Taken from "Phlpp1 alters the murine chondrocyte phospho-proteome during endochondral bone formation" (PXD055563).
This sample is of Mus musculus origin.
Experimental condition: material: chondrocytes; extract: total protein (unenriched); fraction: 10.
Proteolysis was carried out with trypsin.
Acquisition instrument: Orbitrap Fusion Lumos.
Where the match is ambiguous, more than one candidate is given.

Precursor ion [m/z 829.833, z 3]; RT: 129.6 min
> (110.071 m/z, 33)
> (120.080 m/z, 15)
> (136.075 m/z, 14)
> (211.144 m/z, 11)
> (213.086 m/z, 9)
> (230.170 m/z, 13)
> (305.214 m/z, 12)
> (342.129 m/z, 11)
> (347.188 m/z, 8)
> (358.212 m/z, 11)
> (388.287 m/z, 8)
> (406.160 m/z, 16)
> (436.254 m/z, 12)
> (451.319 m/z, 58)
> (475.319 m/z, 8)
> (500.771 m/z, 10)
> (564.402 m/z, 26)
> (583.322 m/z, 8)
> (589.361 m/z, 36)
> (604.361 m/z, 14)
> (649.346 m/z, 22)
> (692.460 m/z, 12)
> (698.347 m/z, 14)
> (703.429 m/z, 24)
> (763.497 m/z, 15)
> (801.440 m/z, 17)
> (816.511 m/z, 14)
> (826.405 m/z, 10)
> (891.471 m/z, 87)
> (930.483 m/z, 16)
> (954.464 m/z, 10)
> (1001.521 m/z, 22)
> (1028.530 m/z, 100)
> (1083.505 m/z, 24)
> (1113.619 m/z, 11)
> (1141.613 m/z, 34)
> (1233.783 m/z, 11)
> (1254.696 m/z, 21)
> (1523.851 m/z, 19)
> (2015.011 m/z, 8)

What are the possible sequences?
[+304.2071]-ENTIEHLLPLFLAQLK[+304.2071]
Est. probability: 99%

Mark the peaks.
110.071 [H immonium], 120.080 [F immonium], 211.144 [internal LP], 305.214 [intact tag], 358.212 [internal PLF], 451.319 [y1], 564.402 [y2], 649.346 [b3], 692.460 [y3], 763.497 [y4], 891.471 [b5], 1028.530 [b6], 1113.619 [a7], 1141.613 [b7], 1233.783 [y8], 1254.696 [b8]

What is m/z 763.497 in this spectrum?
m/z 763.497 represents y4, namely the last 4 residues (AQLK), charge 1+.

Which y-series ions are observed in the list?
y1, y2, y3, y4 and y8.